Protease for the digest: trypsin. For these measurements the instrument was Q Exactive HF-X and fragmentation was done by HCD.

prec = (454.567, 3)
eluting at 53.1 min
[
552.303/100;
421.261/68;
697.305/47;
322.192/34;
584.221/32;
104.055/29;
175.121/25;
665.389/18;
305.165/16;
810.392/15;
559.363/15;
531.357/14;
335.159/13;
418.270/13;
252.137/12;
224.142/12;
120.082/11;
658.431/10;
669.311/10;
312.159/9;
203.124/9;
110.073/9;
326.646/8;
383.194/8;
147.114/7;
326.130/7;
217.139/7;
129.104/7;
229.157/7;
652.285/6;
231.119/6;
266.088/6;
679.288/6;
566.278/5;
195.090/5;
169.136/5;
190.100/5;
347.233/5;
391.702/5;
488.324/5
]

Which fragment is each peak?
[(175.121, "y1"), (322.192, "y2"), (421.261, "y3"), (552.303, "y4"), (665.389, "y5"), (326.130, "b3"), (584.221, "b5"), (697.305, "b6"), (810.392, "b7"), (305.165, "y2-NH3"), (669.311, "a6"), (195.090, "internal GH"), (203.124, "internal MV-CO"), (231.119, "internal MV"), (104.055, "imm(M)"), (110.073, "imm(H)"), (120.082, "imm(F)")]

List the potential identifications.
MGHEELLMVFR - almost certain, 99%

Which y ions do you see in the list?
y1, y2, y3, y4 and y5.